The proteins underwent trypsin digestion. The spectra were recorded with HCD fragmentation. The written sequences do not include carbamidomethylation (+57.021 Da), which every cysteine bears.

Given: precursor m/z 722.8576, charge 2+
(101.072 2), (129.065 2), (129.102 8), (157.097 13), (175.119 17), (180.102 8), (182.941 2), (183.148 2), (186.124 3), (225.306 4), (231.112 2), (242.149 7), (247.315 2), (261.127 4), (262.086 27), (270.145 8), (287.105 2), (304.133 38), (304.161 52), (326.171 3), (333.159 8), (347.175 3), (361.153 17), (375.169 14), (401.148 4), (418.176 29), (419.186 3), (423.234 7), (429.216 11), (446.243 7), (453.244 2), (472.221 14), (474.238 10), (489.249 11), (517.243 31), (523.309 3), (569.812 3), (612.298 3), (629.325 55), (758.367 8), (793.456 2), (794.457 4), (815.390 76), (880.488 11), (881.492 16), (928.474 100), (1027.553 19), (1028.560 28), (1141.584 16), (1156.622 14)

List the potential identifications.
[+43.0058]-IM[+15.9949]NVIGEPIDER
Est. probability: 85%
Could also be: anything else (15%)

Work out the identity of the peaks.
129.102 -> a1, 157.097 -> b1, 175.119 -> y1, 262.086 -> M[+15.9949]N internal, 304.133 -> b2, 304.161 -> y2, 326.171 -> PID internal, 361.153 -> M[+15.9949]NV internal, 401.148 -> b3-NH3, 418.176 -> b3, 419.186 -> y3, 453.244 -> b4-CH4SO, 474.238 -> M[+15.9949]NVI internal, 489.249 -> a4, 517.243 -> b4, 612.298 -> y5-NH3, 629.325 -> y5, 758.367 -> y6, 815.390 -> y7, 928.474 -> y8, 1141.584 -> y10